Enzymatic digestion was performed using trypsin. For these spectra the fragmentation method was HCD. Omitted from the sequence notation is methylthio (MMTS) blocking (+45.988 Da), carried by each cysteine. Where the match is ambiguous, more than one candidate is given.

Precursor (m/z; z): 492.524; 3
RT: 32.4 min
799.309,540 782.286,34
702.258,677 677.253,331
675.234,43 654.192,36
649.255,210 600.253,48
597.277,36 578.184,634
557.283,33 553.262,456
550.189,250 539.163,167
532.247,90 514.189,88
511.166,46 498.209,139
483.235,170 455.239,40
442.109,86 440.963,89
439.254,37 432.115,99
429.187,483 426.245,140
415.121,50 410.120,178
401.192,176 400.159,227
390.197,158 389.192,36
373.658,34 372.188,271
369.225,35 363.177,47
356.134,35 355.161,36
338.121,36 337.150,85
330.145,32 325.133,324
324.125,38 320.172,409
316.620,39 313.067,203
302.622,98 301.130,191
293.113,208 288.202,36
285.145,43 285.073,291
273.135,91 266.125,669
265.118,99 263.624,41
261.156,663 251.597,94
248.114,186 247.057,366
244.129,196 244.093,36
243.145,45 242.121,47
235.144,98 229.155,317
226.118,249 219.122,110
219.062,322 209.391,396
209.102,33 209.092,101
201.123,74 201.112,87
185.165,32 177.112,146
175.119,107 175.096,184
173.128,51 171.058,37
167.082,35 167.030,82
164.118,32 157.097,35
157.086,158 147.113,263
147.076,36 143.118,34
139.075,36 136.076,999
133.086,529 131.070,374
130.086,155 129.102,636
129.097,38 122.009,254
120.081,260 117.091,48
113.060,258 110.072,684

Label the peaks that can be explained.
147.11: y1; 261.16: y2; 390.20: y3; 553.26: y4; 702.26: y5; 799.31: y6; 400.16: y6(2+); 266.13: b3; 429.19: b4; 578.18: b5; 677.25: b6; 129.10: y1-H2O; 130.09: y1-NH3; 243.15: y2-H2O; 244.13: y2-NH3; 372.19: y3-H2O; 782.29: y6-NH3; 248.11: b3-H2O; 401.19: a4; 550.19: a5; 649.26: a6; 209.10: internal AH; 219.06: internal PC-CO; 244.09: internal EN; 247.06: internal PC; 265.12: internal YE-CO; 273.14: internal HY-CO; 285.07: internal YC-CO; 293.11: internal YE; 301.13: internal HY; 313.07: internal YC; 410.12: internal PCY; 442.11: internal CYE; 539.16: internal PCYE; 110.07: immonium H; 136.08: immonium Y

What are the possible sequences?
GAHYCVPCYENK - 0.99

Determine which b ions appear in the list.
b3, b4, b5 and b6.

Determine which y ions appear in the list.
y1, y2, y3, y4, y5 and y6.

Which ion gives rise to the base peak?
Peak at m/z 136.076, assigned immonium Y: the immonium ion of tyrosine.

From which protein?
Four and a half LIM domains protein 3 (FHL3, Q13643, Homo sapiens), residues 146 to 157.